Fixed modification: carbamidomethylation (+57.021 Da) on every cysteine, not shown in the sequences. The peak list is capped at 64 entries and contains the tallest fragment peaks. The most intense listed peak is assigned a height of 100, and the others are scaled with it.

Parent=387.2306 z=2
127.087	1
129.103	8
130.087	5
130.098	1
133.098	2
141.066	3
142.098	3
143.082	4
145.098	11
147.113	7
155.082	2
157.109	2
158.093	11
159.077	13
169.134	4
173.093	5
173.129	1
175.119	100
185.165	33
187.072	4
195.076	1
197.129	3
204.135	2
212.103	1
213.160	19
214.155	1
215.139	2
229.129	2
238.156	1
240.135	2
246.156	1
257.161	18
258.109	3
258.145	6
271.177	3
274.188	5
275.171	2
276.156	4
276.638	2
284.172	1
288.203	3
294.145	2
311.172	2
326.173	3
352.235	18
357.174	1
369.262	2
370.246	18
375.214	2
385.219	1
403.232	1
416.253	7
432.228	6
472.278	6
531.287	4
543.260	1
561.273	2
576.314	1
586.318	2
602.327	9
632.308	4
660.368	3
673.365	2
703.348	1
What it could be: {"KIQAEGK": 0.70}
Measured neutral mass: 772.447 Da
Peak identities: y1-H2O = 129.103 | y1-NH3 = 130.087 | y1 = 147.113 | y2 = 204.135 | b3-H2O = 352.235 | b3 = 370.246
Probably mixed in: AAAEGPMK/2 at m/z 387.69, with b2 = 143.082 | y4 = 432.228 | y5 = 561.273 | y6 = 632.308 | y7 = 703.348

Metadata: The analysed material came from Moorella thermoacetica ATCC 39073. Proteins extracted with 1% SDS and 8 M urea, sonicated, trypsin digested, C18 spin column cleanup; EASY-nano-LC 1200 coupled to Orbitrap Fusion Lumos, DDA, label-free. Experimental condition: strain: ATCC 39073. Enzymatic digestion was performed using trypsin. Spectra were acquired by HCD fragmentation; the instrument was Orbitrap Fusion Lumos.